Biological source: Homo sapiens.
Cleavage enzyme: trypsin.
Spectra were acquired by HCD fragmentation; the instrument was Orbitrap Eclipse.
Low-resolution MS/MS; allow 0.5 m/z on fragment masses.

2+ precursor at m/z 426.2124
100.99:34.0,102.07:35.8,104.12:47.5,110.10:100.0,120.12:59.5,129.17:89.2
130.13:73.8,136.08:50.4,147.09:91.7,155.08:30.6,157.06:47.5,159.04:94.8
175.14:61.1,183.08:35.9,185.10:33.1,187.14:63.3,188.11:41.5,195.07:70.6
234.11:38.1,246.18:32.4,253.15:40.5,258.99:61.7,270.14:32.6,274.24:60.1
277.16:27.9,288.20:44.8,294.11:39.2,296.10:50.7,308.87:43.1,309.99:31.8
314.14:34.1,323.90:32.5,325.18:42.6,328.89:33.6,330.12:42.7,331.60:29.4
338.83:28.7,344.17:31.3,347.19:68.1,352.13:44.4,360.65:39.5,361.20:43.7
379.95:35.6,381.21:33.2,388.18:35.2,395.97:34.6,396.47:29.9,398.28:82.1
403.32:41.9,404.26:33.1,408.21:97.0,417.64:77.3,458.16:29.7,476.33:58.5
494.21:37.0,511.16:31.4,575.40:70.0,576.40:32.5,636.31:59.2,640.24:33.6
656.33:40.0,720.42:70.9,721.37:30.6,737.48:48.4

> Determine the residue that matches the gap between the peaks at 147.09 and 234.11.
The spacing comes out at 87.02. That corresponds to serine (S), residue mass 87.03.

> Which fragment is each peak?
147.09	y_1
234.11	y_2
347.19	y_3
476.33	y_4
575.40	y_5
277.16	b_2
458.16	y_4-H2O
102.07	a_1
576.40	y_5 13C

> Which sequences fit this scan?
EM[+15.9949]VELSK (confident, 99%)

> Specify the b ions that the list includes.
b2.